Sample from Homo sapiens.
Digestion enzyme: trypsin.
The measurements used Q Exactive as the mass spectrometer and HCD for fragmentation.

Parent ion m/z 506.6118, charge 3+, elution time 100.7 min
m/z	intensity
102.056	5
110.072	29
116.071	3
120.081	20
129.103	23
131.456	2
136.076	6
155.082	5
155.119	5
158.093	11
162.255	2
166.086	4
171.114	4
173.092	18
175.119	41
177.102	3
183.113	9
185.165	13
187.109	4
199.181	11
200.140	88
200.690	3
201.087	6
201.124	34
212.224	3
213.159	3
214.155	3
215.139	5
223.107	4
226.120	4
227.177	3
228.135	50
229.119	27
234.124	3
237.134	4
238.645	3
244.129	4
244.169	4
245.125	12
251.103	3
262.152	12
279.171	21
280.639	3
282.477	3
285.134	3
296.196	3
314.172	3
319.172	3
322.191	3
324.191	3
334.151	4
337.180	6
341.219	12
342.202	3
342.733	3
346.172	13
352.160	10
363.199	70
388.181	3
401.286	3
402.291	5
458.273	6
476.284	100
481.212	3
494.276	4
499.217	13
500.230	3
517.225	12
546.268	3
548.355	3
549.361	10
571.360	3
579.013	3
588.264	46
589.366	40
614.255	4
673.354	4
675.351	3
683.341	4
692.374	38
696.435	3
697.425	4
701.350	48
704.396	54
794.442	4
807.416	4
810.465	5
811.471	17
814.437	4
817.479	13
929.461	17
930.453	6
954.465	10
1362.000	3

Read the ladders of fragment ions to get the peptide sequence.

Precursor (3+) at m/z 506.6118: neutral mass 1516.814 Da.

y ladder, starting at 19.018 for water plus a proton, read from the C-terminus:
y1 175.119: +156.101 = R
y2 262.152: +87.033 = S
y3 363.199: +101.047 = T
y4 476.284: +113.085 = L/I
y5 589.366: +113.082 = L/I
y6 704.396: +115.030 = D
y7 817.479: +113.083 = L/I
Step from the final y ion to the whole peptide (MH+): 700.34 = an unassigned stretch

In the b series, reading runs from the N-terminus and begins at a proton (1.007):
b 388.181: +387.174 = an unassigned stretch
b 517.225: +129.044 = E
b 588.264: +71.039 = A
b 701.350: +113.086 = L/I
b 814.437: +113.087 = L/I
b 929.461: +115.024 = D

Together the steps give [387.174 Da]EALLDLLTSR, with each open stretch written as its mass. L = Leu or Ile.

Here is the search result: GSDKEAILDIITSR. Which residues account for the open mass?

GSDK weighs 387.175, for the gap of 387.174.
The whole peptide comes to 1516.810 Da, against 1516.814 measured.

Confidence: near certain
Ions assigned: 102.056 imm E; 158.093 y1-17; 173.092 int(EA-28); 175.119 y1; 199.181 int(IL-28); 201.087 int(EA); 201.124 int(LD-28); 215.139 int(IT); 227.177 int(IL); 229.119 int(LD); 238.645 y4^2+; 244.129 int(DK); 245.125 y2-17; 262.152 y2; 314.172 int(EAI); 342.202 int(ILD); 346.172 y3-17; 363.199 y3; 388.181 b4; 458.273 y4-18; 476.284 y4; 499.217 b5-18; 517.225 b5; 571.360 y5-18; 588.264 b6; 589.366 y5; 673.354 a7; 683.341 b7-18; 701.350 b7; 704.396 y6; 814.437 b8; 817.479 y7; 929.461 b9